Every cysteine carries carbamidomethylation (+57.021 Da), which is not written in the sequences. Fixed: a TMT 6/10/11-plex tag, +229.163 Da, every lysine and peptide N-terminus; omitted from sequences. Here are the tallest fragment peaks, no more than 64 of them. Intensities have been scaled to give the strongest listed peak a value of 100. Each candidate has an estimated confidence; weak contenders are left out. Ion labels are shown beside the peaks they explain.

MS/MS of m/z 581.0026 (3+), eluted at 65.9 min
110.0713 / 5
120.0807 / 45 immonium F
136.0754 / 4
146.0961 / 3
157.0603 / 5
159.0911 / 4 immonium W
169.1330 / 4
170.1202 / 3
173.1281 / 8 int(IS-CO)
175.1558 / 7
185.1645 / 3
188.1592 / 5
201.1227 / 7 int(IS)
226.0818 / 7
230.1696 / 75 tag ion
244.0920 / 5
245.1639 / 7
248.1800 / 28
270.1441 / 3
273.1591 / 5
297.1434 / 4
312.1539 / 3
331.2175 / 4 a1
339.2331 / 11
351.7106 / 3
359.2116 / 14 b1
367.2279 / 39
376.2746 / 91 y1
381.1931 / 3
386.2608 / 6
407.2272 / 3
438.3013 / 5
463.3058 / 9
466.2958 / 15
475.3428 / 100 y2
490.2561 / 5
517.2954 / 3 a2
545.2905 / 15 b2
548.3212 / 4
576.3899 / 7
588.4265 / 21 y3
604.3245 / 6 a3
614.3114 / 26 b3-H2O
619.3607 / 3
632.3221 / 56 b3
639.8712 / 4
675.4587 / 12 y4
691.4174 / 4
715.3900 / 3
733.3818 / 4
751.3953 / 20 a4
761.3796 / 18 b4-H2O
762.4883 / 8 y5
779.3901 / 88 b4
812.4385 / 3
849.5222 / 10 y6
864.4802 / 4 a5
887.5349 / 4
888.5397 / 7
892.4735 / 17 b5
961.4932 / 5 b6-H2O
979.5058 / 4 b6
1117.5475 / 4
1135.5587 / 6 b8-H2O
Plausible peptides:
* EWSFISSSLVK | 0.99
Elemental formula: C76[13C]8H131N15[15N]2O22
Calculated mass: 1739.9864 Da
Precursor mass error: -0.2 ppm
Matched intensity: 73%
Cleavages seen: 10 of 10
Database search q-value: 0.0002
Observed mass: 1739.986 Da
Residues whose order the peaks leave open: none

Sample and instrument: Proteins were proteolysed with trypsin.